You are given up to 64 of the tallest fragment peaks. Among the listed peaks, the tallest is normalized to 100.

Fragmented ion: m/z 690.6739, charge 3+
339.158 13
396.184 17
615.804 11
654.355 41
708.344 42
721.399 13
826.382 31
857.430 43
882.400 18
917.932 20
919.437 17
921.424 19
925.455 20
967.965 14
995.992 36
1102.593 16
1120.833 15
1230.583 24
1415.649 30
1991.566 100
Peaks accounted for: 826.38 y7, 925.46 y8 +V, 1230.58 y11 +SFA, 615.80 y11^2, 1415.65 y13 +NA, 708.34 y13^2, 857.43 y17^2, 396.18 b4-H2O
Suggested sequence: EINGAGINASFAVHQDVDGR
Estimated confidence: 0.90
Elemental formula: C87H136N28O31
Calculated monoisotopic mass: 2068.9926 Da
Precursor mass error: +3.5 ppm
From protein: Ketol-acid reductoisomerase, chloroplastic (At3g58610, Q05758)
Position in protein: 261-280
Protein's organism: Arabidopsis thaliana
Neutral mass: 2069.000 Da

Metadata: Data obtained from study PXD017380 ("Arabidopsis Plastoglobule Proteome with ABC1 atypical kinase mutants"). Sample species: Arabidopsis thaliana. The peptides result from digestion with trypsin. The instrument in this experiment was Q Exactive.